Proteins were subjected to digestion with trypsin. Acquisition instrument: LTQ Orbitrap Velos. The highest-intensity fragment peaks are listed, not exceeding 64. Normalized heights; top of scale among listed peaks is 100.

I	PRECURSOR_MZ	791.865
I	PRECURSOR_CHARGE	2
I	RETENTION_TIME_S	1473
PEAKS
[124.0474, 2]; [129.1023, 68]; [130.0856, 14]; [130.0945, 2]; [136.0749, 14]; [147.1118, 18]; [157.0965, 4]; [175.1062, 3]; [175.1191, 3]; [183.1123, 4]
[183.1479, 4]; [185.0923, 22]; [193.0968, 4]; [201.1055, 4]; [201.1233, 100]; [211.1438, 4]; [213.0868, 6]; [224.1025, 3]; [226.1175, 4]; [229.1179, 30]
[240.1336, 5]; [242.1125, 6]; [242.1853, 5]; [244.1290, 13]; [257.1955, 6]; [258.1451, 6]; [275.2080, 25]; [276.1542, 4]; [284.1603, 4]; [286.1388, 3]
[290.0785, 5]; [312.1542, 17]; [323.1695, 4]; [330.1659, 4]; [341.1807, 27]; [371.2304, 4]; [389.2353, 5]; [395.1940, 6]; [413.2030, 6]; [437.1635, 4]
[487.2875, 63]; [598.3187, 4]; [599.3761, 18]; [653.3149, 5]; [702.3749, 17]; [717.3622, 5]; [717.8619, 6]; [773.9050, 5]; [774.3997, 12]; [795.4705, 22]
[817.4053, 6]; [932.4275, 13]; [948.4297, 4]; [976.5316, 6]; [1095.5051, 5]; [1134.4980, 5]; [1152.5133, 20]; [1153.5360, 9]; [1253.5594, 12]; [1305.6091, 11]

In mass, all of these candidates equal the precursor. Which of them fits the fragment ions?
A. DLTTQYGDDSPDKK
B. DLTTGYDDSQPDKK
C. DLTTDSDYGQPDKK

B

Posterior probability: 99%
Assignments: y1 +K at 147.1118 | y2 +K at 275.2080 | y4 +PD at 487.2875 | y6 +SQ at 702.3749 | y7 +D at 817.4053 | y8 +D at 932.4275 | y9 +Y at 1095.5051 | y10 +G at 1152.5133 | y11 +T at 1253.5594 | b2 +DL at 229.1179 | b3 +T at 330.1659 | y1-H2O at 129.1023 | y1-NH3 at 130.0856 | y2-H2O at 257.1955 | y5-NH3 at 598.3187 | y10-H2O at 1134.4980 | b3-H2O at 312.1542 | b4-H2O at 413.2030 | a2 at 201.1233 | int(PD-CO) at 185.0923 | int(PD) at 213.0868 | int(QP) at 226.1175 | int(DK) at 244.1290 | int(PDK) at 341.1807 | int(TGYD) at 437.1635 | Imm-Y at 136.0749